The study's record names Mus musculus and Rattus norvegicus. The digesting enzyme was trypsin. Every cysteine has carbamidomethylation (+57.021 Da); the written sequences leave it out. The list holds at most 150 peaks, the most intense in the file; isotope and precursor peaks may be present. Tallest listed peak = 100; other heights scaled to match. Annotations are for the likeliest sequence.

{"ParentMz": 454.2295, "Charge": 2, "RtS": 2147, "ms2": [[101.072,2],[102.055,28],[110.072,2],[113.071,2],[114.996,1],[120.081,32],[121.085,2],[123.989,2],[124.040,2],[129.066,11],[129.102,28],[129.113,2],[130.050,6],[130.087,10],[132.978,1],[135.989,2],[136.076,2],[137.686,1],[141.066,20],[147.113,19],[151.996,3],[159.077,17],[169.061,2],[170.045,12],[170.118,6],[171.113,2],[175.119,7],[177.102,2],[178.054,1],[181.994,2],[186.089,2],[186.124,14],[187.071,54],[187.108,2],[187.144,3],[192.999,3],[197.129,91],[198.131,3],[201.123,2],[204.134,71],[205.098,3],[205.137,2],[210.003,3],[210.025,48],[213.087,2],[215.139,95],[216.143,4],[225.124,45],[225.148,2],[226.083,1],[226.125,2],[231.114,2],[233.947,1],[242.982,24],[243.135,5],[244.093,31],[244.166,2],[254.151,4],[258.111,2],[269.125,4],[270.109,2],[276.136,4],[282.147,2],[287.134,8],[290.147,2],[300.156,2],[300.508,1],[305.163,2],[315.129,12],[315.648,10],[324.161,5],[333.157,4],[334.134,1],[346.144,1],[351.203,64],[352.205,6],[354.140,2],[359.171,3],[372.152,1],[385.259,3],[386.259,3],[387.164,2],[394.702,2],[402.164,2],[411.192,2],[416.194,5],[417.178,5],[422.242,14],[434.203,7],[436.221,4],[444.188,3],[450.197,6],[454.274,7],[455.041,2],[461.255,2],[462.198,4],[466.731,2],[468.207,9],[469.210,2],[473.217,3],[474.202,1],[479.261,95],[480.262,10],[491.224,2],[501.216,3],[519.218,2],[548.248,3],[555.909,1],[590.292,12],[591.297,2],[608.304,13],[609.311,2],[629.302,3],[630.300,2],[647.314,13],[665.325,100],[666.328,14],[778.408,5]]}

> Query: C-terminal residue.
K = lysine.

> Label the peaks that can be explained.
y1	147.113
y2	204.134
y3	351.203
y4	422.242
y5	479.261
y6	608.304
y7	665.325
y8	778.408
b2	243.135
b3	300.156
y1-H2O	129.102
y1-NH3	130.087
y2-H2O	186.124
y2-NH3	187.108
y6-H2O	590.292
y7-H2O	647.314
y7-H2O++	324.161
b2-H2O	225.124
b3-H2O	282.147
b4-H2O	411.192
b5-H2O	468.207
a1	102.055
a2	215.139
GA-CO internal	101.072
GA internal	129.066
GE-CO internal	159.077
GE-H2O internal	169.061
LG internal	171.113
FG-CO internal	177.102
GE internal	187.071
FG internal	205.098
GEG-H2O internal	226.083
GEG internal	244.093
EGA internal	258.111
GAF internal	276.136
GEGA internal	315.129
GAFG internal	333.157
imm. F	120.081
imm. F M+1	121.085
y2 M+1	205.137
a2 M+1	216.143
b2-H2O M+1	226.125
y3 M+1	352.205
b5-H2O M+1	469.210
y5 M+1	480.262
y6-H2O M+1	591.297
y6 M+1	609.311
y7 M+1	666.328

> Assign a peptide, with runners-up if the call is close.
ELGEGAFGK
ID confidence: confident, 99%

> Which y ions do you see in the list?
y1, y2, y3, y4, y5, y6, y7 and y8.

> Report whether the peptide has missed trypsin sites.
Zero.

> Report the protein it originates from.
High affinity nerve growth factor receptor (Ntrk1, Q3UFB7, Mus musculus), residues 518 to 526 (other genes whose proteins hold it: 6).